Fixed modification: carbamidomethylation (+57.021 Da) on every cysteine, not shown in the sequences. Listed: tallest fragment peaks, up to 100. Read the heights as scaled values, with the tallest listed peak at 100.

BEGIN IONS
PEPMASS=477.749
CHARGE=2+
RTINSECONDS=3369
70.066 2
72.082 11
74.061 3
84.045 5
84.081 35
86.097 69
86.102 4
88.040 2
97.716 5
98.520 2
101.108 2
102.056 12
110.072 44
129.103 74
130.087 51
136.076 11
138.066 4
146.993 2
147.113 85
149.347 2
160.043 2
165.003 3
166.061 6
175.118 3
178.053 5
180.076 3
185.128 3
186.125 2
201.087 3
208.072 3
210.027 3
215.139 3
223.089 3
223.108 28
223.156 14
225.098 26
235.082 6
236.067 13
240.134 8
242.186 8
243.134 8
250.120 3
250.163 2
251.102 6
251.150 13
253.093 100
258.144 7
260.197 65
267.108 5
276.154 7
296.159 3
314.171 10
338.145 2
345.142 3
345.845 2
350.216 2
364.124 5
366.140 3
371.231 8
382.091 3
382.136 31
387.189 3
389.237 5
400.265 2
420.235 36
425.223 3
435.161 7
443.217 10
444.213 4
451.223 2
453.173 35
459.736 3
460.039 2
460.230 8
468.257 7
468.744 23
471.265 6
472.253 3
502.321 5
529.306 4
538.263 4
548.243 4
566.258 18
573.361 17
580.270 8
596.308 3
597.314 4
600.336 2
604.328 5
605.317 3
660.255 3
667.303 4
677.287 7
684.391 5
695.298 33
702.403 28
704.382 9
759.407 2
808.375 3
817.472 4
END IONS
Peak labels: 147.11 = y1 +K, 260.20 = y2 +I, 389.24 = y3 +E, 502.32 = y4 +L, 573.36 = y5 +A, 702.40 = y6 +E, 420.24 = y7++ +H, 253.09 = b2 +DH, 382.14 = b3 +E, 453.17 = b4 +A, 566.26 = b5 +L, 695.30 = b6 +E, 808.38 = b7 +I, 129.10 = y1-H2O, 130.09 = y1-NH3, 242.19 = y2-H2O, 371.23 = y3-H2O, 684.39 = y6-H2O, 235.08 = b2-H2O, 364.12 = b3-H2O, 435.16 = b4-H2O, 548.24 = b5-H2O, 677.29 = b6-H2O, 88.04 = a1, 225.10 = a2, 538.26 = a5, 667.30 = a6, 468.74 = parent-H2O++, 185.13 = int(AL), 201.09 = int(EA), 215.14 = int(LE-CO), 243.13 = int(LE), 267.11 = int(HE), 296.16 = int(EAL-H2O), 314.17 = int(EAL), 338.15 = int(HEA), 443.22 = int(EALE), 84.05 = immonium E-H2O, 84.08 = immonium K-NH3, 86.10 = immonium L/I, 101.11 = immonium K, 102.06 = immonium E, 110.07 = immonium H
ID: DHEALEIK (high)
PTMs: none
Formula: C41H67N11O15
Backbone bonds with an ion: 7 of 7
Protein: Large ribosomal subunit protein uL10 (rplJ, P66048)
Measured neutral mass: 953.483 Da
Stretches of unproven order: none

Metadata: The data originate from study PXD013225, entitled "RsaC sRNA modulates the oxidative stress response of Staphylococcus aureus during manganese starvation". The sample derives from Staphylococcus aureus. The sample: material: cytoplasmic proteins; method: label-free nanoLC-MS/MS. The proteins underwent trypsin digestion.